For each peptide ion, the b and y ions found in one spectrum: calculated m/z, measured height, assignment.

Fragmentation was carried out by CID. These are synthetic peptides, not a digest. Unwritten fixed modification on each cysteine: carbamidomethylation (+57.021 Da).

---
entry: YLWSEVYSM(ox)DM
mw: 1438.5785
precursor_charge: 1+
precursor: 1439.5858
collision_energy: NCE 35
peakList:
- [412.121, 2, "y3"]
- [463.234, 4, "b3"]
- [499.153, 12, "y4"]
- [550.266, 4, "b4"]
- [662.216, 47, "y5"]
- [679.309, 18, "b5"]
- [761.284, 40, "y6"]
- [778.377, 76, "b6"]
- [890.327, 8, "y7"]
- [941.440, 100, "b7"]
- [977.359, 24, "y8"]
- [1028.472, 41, "b8"]
- [1163.438, 57, "y9"]
- [1175.508, 33, "b9"]
- [1290.535, 68, "b10"]

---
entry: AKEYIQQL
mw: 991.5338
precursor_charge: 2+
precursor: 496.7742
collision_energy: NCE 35
peakList:
- [200.139, 17, "b2"]
- [260.160, 29, "y2"]
- [329.182, 8, "b3"]
- [367.198, 5, "b6²⁺"]
- [388.219, 59, "y3"]
- [431.227, 43, "b7²⁺"]
- [461.256, 2, "y7²⁺"]
- [492.245, 3, "b4"]
- [605.329, 100, "b5"]
- [664.366, 8, "y5"]
- [733.388, 47, "b6"]
- [793.409, 25, "y6"]
- [861.446, 29, "b7"]

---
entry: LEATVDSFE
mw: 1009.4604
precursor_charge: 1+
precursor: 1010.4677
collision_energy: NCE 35
peakList:
- [314.171, 5, "b3"]
- [415.219, 15, "b4"]
- [497.188, 8, "y4"]
- [514.287, 38, "b5"]
- [596.256, 27, "y5"]
- [629.314, 40, "b6"]
- [697.304, 27, "y6"]
- [716.346, 48, "b7"]
- [768.341, 50, "y7"]
- [863.415, 100, "b8"]
- [897.384, 10, "y8"]

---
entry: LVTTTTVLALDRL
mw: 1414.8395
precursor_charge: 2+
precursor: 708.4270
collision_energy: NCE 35
peakList:
- [213.160, 2, "b2"]
- [288.203, 5, "y2"]
- [314.207, 2, "b3"]
- [403.230, 14, "y3"]
- [415.255, 1, "b4"]
- [516.314, 26, "y4"]
- [587.351, 32, "y5"]
- [602.351, 4, "y11²⁺"]
- [617.350, 4, "b6"]
- [642.880, 100, "b12²⁺"]
- [651.885, 2, "y12²⁺"]
- [700.435, 20, "y6"]
- [716.419, 3, "b7"]
- [799.504, 12, "y7"]
- [829.503, 9, "b8"]
- [900.551, 21, "y8"]
- [1001.599, 6, "y9"]
- [1013.624, 7, "b10"]
- [1102.647, 5, "y10"]
- [1128.651, 4, "b11"]
- [1203.694, 17, "y11"]

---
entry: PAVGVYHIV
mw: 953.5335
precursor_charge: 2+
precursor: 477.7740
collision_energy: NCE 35
peakList:
- [169.097, 29, "b2"]
- [231.170, 7, "y2"]
- [268.166, 18, "b3"]
- [325.187, 8, "b4"]
- [362.692, 84, "b7²⁺"]
- [368.229, 10, "y3"]
- [393.729, 3, "y7²⁺"]
- [419.235, 100, "b8²⁺"]
- [424.255, 17, "b5"]
- [429.248, 4, "y8²⁺"]
- [531.293, 24, "y4"]
- [587.319, 9, "b6"]
- [630.361, 7, "y5"]
- [687.382, 50, "y6"]
- [724.378, 35, "b7"]
- [786.451, 53, "y7"]
- [837.462, 3, "b8"]
- [857.488, 11, "y8"]

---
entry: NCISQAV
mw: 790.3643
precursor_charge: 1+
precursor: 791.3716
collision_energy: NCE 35
peakList:
- [275.081, 8, "b2"]
- [317.182, 2, "y3"]
- [388.165, 24, "b3"]
- [404.214, 5, "y4"]
- [475.197, 10, "b4"]
- [517.298, 5, "y5"]
- [603.255, 18, "b5"]
- [674.293, 100, "b6"]
- [677.329, 2, "y6"]

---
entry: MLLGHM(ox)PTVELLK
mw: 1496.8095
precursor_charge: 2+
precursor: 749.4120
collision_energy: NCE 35
peakList:
- [245.132, 7, "b2"]
- [260.197, 15, "y2"]
- [358.216, 5, "b3"]
- [373.281, 16, "y3"]
- [398.696, 3, "b7²⁺"]
- [400.250, 2, "y7²⁺"]
- [415.237, 10, "b4"]
- [449.220, 3, "b8²⁺"]
- [473.768, 5, "y8²⁺"]
- [498.754, 4, "b9²⁺"]
- [502.324, 19, "y4"]
- [542.297, 51, "y9²⁺"]
- [552.296, 40, "b5"]
- [563.275, 23, "b10²⁺"]
- [570.808, 59, "y10²⁺"]
- [601.392, 19, "y5"]
- [619.817, 24, "b11²⁺"]
- [627.350, 91, "y11²⁺"]
- [676.359, 18, "b12²⁺"]
- [683.892, 18, "y12²⁺"]
- [699.332, 52, "b6"]
- [702.440, 5, "y6"]
- [796.384, 2, "b7"]
- [799.492, 100, "y7"]
- [897.432, 3, "b8"]
- [946.528, 55, "y8"]
- [996.501, 20, "b9"]
- [1083.587, 14, "y9"]
- [1125.543, 30, "b10"]
- [1140.608, 20, "y10"]
- [1238.627, 30, "b11"]
- [1253.692, 7, "y11"]
- [1351.711, 31, "b12"]

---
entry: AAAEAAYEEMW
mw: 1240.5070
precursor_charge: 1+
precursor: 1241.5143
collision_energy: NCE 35
peakList:
- [485.235, 2, "b6"]
- [648.299, 10, "b7"]
- [757.286, 5, "y5"]
- [777.341, 14, "b8"]
- [828.323, 2, "y6"]
- [899.360, 3, "y7"]
- [906.384, 47, "b9"]
- [1028.403, 2, "y8"]
- [1037.424, 100, "b10"]
- [1099.440, 2, "y9"]

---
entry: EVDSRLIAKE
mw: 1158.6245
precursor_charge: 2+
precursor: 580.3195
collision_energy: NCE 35
peakList:
- [276.155, 18, "y2"]
- [294.143, 23, "b5²⁺"]
- [344.145, 9, "b3"]
- [347.193, 23, "y3"]
- [408.751, 27, "y7²⁺"]
- [442.745, 9, "b8²⁺"]
- [460.277, 14, "y4"]
- [466.264, 32, "y8²⁺"]
- [506.793, 41, "b9²⁺"]
- [515.798, 100, "y9²⁺"]
- [573.361, 9, "y5"]
- [700.362, 5, "b6"]
- [729.462, 5, "y6"]
- [813.446, 41, "b7"]
- [816.494, 14, "y7"]
- [884.484, 50, "b8"]
- [931.521, 18, "y8"]
- [1012.579, 14, "b9"]

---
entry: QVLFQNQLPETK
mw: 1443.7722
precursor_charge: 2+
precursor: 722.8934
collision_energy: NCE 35
peakList:
- [228.134, 3, "b2"]
- [248.160, 9, "y2"]
- [341.218, 5, "b3"]
- [474.256, 100, "y4"]
- [488.287, 3, "b4"]
- [552.788, 12, "y9²⁺"]
- [587.340, 17, "y5"]
- [609.330, 12, "y10²⁺"]
- [616.345, 3, "b5"]
- [715.398, 9, "y6"]
- [829.441, 22, "y7"]
- [858.447, 3, "b7"]
- [957.500, 21, "y8"]
- [971.531, 29, "b8"]
- [1104.568, 21, "y9"]
- [1197.626, 3, "b10"]
- [1217.652, 22, "y10"]
- [1298.674, 2, "b11"]

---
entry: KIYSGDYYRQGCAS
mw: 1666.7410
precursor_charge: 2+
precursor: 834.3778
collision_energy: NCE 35
peakList:
- [242.186, 1, "b2"]
- [405.250, 7, "b3"]
- [492.282, 4, "b4"]
- [522.198, 5, "y5"]
- [549.303, 3, "b5"]
- [573.783, 2, "b9²⁺"]
- [632.257, 2, "y11²⁺"]
- [637.812, 5, "b10²⁺"]
- [664.330, 44, "b6"]
- [666.323, 4, "b11²⁺"]
- [678.299, 33, "y6"]
- [713.788, 5, "y12²⁺"]
- [746.338, 29, "b12²⁺"]
- [770.330, 7, "y13²⁺"]
- [781.856, 68, "b13²⁺"]
- [827.393, 2, "b7"]
- [841.362, 25, "y7"]
- [990.457, 14, "b8"]
- [1004.425, 91, "y8"]
- [1119.452, 18, "y9"]
- [1146.558, 16, "b9"]
- [1176.474, 43, "y10"]
- [1263.506, 62, "y11"]
- [1274.616, 5, "b10"]
- [1331.638, 5, "b11"]
- [1426.569, 100, "y12"]
- [1539.653, 25, "y13"]

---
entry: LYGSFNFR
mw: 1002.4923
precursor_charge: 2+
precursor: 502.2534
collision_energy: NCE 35
peakList:
- [277.155, 22, "b2"]
- [322.187, 1, "y2"]
- [334.176, 3, "b3"]
- [421.208, 3, "b4"]
- [436.230, 3, "y3"]
- [445.711, 6, "y7²⁺"]
- [583.299, 7, "y4"]
- [670.331, 5, "y5"]
- [727.352, 100, "y6"]
- [890.416, 6, "y7"]

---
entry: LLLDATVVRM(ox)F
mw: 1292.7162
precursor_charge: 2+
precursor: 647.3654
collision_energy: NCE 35
peakList:
- [227.175, 14, "b2"]
- [313.122, 21, "y2"]
- [340.259, 7, "b3"]
- [420.226, 1, "y7²⁺"]
- [455.286, 16, "b4"]
- [469.223, 76, "y3"]
- [491.308, 7, "b9²⁺"]
- [526.324, 16, "b5"]
- [534.281, 32, "y9²⁺"]
- [564.826, 73, "b10²⁺"]
- [568.291, 100, "y4"]
- [590.823, 6, "y10²⁺"]
- [627.371, 15, "b6"]
- [667.360, 34, "y5"]
- [726.440, 36, "b7"]
- [768.407, 46, "y6"]
- [825.508, 25, "b8"]
- [839.444, 40, "y7"]
- [954.471, 39, "y8"]
- [981.609, 48, "b9"]
- [1067.555, 43, "y9"]
- [1128.645, 4, "b10"]

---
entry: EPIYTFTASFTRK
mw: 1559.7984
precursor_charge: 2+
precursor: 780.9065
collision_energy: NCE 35
peakList:
- [227.103, 1, "b2"]
- [303.214, 6, "y2"]
- [340.187, 2, "b3"]
- [404.262, 11, "y3"]
- [405.727, 3, "y7²⁺"]
- [479.261, 2, "y8²⁺"]
- [503.250, 7, "b4"]
- [529.785, 18, "y9²⁺"]
- [551.330, 27, "y4"]
- [604.298, 9, "b5"]
- [611.317, 61, "y10²⁺"]
- [638.362, 52, "y5"]
- [667.859, 25, "y11²⁺"]
- [707.854, 9, "b12²⁺"]
- [709.399, 51, "y6"]
- [716.385, 100, "y12²⁺"]
- [751.366, 9, "b6"]
- [810.447, 78, "y7"]
- [852.414, 1, "b7"]
- [923.451, 4, "b8"]
- [957.515, 91, "y8"]
- [1010.483, 2, "b9"]
- [1058.563, 87, "y9"]
- [1157.551, 2, "b10"]
- [1221.626, 41, "y10"]
- [1334.710, 8, "y11"]
- [1414.700, 12, "b12"]
- [1431.763, 2, "y12"]